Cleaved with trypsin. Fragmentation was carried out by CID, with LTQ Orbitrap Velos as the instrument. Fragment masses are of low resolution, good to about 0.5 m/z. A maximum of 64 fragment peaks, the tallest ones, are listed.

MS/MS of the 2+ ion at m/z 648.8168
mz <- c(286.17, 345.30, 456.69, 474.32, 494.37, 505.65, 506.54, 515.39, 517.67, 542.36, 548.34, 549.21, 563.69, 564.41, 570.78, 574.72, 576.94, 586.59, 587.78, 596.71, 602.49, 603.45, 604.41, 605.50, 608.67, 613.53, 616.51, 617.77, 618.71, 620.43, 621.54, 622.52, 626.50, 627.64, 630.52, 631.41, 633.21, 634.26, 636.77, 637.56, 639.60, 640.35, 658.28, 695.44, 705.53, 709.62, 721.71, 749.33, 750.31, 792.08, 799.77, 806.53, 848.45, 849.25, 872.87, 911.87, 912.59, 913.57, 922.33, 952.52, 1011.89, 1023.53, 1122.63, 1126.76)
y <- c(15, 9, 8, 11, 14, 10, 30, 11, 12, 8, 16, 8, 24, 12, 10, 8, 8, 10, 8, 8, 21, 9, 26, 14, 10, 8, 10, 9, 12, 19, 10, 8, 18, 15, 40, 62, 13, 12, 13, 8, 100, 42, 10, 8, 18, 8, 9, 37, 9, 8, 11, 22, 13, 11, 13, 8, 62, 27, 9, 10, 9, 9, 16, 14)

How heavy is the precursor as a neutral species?
With 1.00728 as the proton mass, (m/z − 1.00728) × 2 = 1295.619 Da.

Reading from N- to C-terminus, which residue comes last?
Arginine, R.

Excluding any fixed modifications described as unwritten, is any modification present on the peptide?
Yes. Present: oxidation on M6.

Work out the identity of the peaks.
345.30 y3
474.32 y4
602.49 y5
749.33 y6
912.59 y7
456.69 y7++
506.54 y8++
1126.76 y9
620.43 y10++
286.17 b3
548.34 b5
695.44 b6
952.52 b8
1023.53 b9
1122.63 b10
806.53 b7-NH3
639.60 precursor-H2O++
549.21 b5 13C
603.45 y5 13C
750.31 y6 13C
913.57 y7 13C

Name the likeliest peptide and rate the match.
GLDVYM[+15.9949]QEAVR (99%)

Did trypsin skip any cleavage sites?
None.

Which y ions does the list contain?
y3, y4, y5, y6, y7, y8, y9 and y10.